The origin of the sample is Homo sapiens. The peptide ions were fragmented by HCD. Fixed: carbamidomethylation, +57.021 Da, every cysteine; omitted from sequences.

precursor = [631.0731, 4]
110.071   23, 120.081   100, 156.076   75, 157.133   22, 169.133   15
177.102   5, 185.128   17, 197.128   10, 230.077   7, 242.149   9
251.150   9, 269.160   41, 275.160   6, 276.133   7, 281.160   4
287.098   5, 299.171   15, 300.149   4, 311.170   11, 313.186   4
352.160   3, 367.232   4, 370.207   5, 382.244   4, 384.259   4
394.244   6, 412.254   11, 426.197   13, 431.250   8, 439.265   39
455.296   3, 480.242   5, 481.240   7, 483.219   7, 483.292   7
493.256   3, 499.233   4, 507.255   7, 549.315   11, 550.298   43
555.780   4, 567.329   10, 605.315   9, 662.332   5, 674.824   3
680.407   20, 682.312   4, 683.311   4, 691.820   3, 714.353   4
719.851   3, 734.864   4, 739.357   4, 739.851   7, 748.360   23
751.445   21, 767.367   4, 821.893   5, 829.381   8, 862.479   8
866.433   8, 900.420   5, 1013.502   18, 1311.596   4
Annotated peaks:
ion	m/z
H immonium	110.07
F immonium	120.08
y1	156.08
a2	157.13
PV-CO internal	169.13
b2	185.13
PV internal	197.13
ND internal	230.08
LQ internal	242.15
y2-H2O	251.15
y2	269.16
FQ internal	276.13
NDG internal	287.10
LQG internal	299.17
PVN internal	311.17
QAL internal	313.19
DHV internal	352.16
ALQG internal	370.21
y3	382.24
LQGI internal	412.25
PVND internal	426.20
y4	439.27
PVNDG internal	483.22
b9++	507.26
y5-NH3	550.30
b10++	555.78
y5	567.33
b11++	605.32
b12++	662.33
y6	680.41
b13++	719.85
b14-H2O++	739.36
b14-NH3++	739.85
b14++	748.36
y7	751.45
b7	767.37
b15++	821.89
y8-NH3	862.48
b8	866.43
b9	1013.50
Call: IADSKDHVFPVNDGFQALQGIIH (0.99)
PTMs: none | Elemental formula: C114H173N31O34 | Mass error: -5.1 ppm | Bond coverage: 17 of 22 | Source protein: Anthrax toxin receptor 1 (ANTXR1, Q9H6X2) | Location: 191-213 | Observed mass: 2520.263 Da